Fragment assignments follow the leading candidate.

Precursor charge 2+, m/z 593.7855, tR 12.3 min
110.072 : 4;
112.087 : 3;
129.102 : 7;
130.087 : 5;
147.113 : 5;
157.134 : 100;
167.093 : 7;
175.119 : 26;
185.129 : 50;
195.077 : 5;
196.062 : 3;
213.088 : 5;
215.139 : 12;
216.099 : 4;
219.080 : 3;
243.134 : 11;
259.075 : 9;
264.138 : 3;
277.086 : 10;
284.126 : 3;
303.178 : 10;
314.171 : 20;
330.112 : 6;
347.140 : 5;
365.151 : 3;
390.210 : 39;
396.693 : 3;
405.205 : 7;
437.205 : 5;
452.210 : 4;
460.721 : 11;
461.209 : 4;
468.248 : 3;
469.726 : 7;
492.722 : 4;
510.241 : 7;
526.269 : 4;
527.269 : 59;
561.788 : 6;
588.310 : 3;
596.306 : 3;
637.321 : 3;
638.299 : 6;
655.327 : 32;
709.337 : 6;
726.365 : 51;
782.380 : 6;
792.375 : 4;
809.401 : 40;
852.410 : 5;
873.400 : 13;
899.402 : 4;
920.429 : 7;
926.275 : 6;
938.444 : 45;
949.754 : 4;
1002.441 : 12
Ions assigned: y1 (175.119), y2 (303.178), y3 (390.210), y4 (527.269), y5 (655.327), y6 (726.365), y7 (873.400), y7++ (437.205), y8 (1002.441), b2 (185.129), b3 (314.171), b4 (461.209), y4-NH3 (510.241), y5-H2O (637.321), y5-NH3 (638.299), y6-NH3 (709.337), y7-CH4SO (809.401), y7-CH4SO++ (405.205), y8-CH4SO (938.444), y8-H2O++ (492.722), b5-CH4SO (468.248), b6-CH4SO (596.306), a2 (157.134), precursor-CH4SO++ (561.788), internal-LE-CO (215.139), internal-SQ (216.099), internal-M[Oxidation]A (219.080), internal-LE (243.134), internal-EM[Oxidation]-H2O (259.075), internal-EM[Oxidation] (277.086), internal-M[Oxidation]AQ (347.140), immonium H (110.072), immonium R-NH3 (112.087)
Proposed peptides:
  ALEM[Oxidation]AQHSQR (99%)
Mods: oxidation on M4
Matched intensity: 84%
Neutral mass: 1185.556 Da
Residues whose order the peaks leave open: A1-L2

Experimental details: Sample organism: Homo sapiens. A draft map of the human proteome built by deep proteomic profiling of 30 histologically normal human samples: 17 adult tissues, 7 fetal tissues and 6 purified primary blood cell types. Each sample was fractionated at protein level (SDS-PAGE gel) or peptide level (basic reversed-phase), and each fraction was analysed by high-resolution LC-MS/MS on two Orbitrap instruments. Recorded for this sample: clinical group: histologically normal; time: adult; material: frontal cortex; extract: SDS-PAGE gel protein fractionation; method: gel fractionation, LTQ Orbitrap Elite; fraction: 09. The digesting enzyme was trypsin. Precursor fragmentation: HCD.